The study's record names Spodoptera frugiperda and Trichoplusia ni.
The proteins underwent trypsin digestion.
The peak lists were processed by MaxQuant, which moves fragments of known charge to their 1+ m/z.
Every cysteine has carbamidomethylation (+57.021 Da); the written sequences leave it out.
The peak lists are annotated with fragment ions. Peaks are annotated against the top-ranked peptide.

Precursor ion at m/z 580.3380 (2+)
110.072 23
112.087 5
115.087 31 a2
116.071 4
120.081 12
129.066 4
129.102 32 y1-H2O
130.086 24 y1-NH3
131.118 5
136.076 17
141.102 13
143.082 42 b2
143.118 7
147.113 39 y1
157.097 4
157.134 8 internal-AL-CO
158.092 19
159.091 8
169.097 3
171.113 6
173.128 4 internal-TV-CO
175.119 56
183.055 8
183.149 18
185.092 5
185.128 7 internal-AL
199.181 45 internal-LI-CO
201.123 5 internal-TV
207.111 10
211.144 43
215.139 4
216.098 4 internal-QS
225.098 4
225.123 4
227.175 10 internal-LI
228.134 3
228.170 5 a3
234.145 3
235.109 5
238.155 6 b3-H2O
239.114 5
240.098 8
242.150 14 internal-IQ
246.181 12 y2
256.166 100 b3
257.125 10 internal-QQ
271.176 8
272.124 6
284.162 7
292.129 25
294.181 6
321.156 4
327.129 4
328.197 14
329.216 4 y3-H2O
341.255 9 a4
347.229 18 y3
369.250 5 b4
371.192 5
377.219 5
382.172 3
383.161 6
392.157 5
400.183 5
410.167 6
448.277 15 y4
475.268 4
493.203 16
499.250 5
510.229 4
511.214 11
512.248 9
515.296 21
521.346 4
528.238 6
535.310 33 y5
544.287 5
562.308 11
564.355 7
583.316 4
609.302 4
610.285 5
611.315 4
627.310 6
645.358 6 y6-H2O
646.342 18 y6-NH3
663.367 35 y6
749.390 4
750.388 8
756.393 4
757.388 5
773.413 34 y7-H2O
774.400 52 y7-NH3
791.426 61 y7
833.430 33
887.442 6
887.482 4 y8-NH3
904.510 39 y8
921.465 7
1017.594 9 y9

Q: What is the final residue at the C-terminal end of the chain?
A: Lysine, written K.

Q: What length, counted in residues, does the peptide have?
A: It contains 11 residues.

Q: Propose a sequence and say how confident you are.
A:
#1 AALIQQSTTVK, confident

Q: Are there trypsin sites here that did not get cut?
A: It has none.

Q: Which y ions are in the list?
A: y1, y2, y3, y4, y5, y6, y7, y8 and y9.

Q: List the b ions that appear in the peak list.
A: b2, b3 and b4.